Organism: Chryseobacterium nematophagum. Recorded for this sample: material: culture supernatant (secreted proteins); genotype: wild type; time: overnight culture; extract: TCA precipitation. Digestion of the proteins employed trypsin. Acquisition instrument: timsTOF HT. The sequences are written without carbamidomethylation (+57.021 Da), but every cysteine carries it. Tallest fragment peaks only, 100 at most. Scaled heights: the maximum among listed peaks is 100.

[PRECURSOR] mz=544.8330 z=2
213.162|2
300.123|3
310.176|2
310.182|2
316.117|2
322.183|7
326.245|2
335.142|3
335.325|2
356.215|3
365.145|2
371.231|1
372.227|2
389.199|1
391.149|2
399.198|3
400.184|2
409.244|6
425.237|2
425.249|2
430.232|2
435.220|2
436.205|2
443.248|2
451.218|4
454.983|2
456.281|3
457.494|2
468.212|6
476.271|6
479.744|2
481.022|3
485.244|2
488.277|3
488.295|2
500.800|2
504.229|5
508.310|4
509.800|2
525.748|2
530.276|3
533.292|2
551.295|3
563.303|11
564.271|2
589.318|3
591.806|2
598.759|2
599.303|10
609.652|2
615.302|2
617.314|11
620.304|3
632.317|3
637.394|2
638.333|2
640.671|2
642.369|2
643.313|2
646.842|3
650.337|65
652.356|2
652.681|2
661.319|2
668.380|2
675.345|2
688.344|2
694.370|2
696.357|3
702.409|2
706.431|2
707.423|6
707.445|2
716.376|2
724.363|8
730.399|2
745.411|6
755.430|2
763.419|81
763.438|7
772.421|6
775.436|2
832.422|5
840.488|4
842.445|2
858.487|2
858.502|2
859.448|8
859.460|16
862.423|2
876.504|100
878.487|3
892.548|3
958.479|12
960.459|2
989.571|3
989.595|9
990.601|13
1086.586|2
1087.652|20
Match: VIILSSSELK (near certain)
PTMs: none
Molecular formula: C49H89N11O16
Calculated mass: 1087.6489 Da
Backbone bonds with an ion: 6 of 9
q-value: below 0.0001
Residues the ladder does not order: S7-K10
Matched peaks: b2 at 213.162; b3 at 326.245; y3-H2O at 371.231; int. SSSE at 391.149; y4 at 476.271; y5 at 563.303; y6-H2O at 632.317; y6 at 650.337; y7-H2O at 745.411; y7 at 763.419; y8-H2O at 858.487; y8 at 876.504; y9 at 989.595
Another precursor seems to contribute: DLSTYVVYK (2+, m/z 544.29): y2 at 310.176; y3 at 409.244; y4 at 508.310; y6 at 772.421; y7 at 859.460